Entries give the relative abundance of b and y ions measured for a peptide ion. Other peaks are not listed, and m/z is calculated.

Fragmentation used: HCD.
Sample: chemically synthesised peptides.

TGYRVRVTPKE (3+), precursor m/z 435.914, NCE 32
```
peak 148.06 54 "y1";
peak 159.08 3 "b2";
peak 276.16 4 "y2";
peak 367.21 9 "b6 2+";
peak 373.21 4 "y3";
peak 416.74 6 "b7 2+";
peak 467.27 74 "b8 2+";
peak 478.24 2 "b4";
peak 515.79 5 "b9 2+";
peak 579.84 100 "b10 2+";
peak 602.84 3 "y10 2+"
```

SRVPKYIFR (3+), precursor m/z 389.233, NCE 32
```
peak 175.12 45 "y1";
peak 244.14 72 "b2";
peak 284.68 2 "b5 2+";
peak 322.19 61 "y2";
peak 343.21 97 "b3";
peak 366.21 17 "b6 2+";
peak 435.27 91 "y3";
peak 440.26 4 "b4";
peak 568.36 51 "b5";
peak 598.33 100 "y4";
peak 726.43 10 "y5";
peak 731.42 3 "b6";
peak 823.48 1 "y6"
```

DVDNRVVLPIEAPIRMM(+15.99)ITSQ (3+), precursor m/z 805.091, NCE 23
```
peak 147.08 90 "y1";
peak 215.10 3 "b2";
peak 234.11 84 "y2";
peak 335.16 29 "y3";
peak 399.71 3 "b7 2+";
peak 448.24 10 "y4";
peak 456.25 13 "b8 2+";
peak 504.78 42 "b9 2+";
peak 546.78 26 "y9 2+";
peak 561.32 13 "b10 2+";
peak 582.30 13 "y10 2+";
peak 625.84 35 "b11 2+";
peak 646.82 6 "y11 2+";
peak 661.36 45 "b12 2+";
peak 751.89 23 "y13 2+";
peak 798.41 29 "b7";
peak 808.43 3 "y14 2+";
peak 844.48 10 "b15 2+";
peak 882.42 6 "y7";
peak 910.00 10 "b16 2+";
peak 911.49 74 "b8";
peak 983.52 26 "b17 2+";
peak 1040.06 55 "b18 2+";
peak 1090.58 100 "b19 2+";
peak 1092.55 61 "y9";
peak 1121.63 10 "b10";
peak 1134.10 58 "b20 2+";
peak 1163.59 13 "y10";
peak 1250.67 10 "b11";
peak 1292.63 10 "y11";
peak 1321.71 10 "b12"
```